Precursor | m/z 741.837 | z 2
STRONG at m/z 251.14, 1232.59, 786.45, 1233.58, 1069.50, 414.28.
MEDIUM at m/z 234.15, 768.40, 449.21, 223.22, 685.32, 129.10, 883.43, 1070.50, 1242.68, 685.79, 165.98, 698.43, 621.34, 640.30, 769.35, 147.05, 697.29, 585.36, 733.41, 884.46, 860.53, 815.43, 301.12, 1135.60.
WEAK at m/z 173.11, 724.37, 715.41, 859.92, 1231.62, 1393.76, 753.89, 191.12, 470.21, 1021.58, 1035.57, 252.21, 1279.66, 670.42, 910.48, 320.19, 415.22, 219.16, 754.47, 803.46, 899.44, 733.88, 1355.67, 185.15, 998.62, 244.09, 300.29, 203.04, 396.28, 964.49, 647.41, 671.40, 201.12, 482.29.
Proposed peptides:
- LHYWDFGDSQSK (99%)
Modifications: none | Elemental formula: C68H91N17O21 | Backbone bonds with an ion: 9 of 11 | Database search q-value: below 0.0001 | Observed mass: 1481.659 Da | Residues whose order the peaks leave open: G7-D8, S9-Q10
Assigned peaks:
ion	m/z
y1-H2O	129.10
y1	147.05
a2	223.22
y2	234.15
b2	251.14
b3-H2O	396.28
b3	414.28
b3 M+1	415.22
y4	449.21
y6	621.34
y11++	685.32
b5-H2O	697.29
b5	715.41
y7	768.40
y7 M+1	769.35
y8	883.43
y8 M+1	884.46
y9	1069.50
y9 M+1	1070.50
b10-H2O	1231.62
y10	1232.59
y10 M+1	1233.58

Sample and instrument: Sample origin: Nitrosopumilus maritimus SCM1. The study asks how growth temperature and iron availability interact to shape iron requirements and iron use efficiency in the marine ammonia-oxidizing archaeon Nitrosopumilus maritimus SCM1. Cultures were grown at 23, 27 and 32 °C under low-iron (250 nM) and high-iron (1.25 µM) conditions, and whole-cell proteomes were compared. Recorded for this sample: strain: SCM1; material: whole cells; medium: trace metal clean medium with 1 mM ammonia. Digestion of the proteins employed trypsin. The mass spectrometer used for acquisition was Orbitrap Fusion. Expect fragment mass errors of up to 0.5 m/z.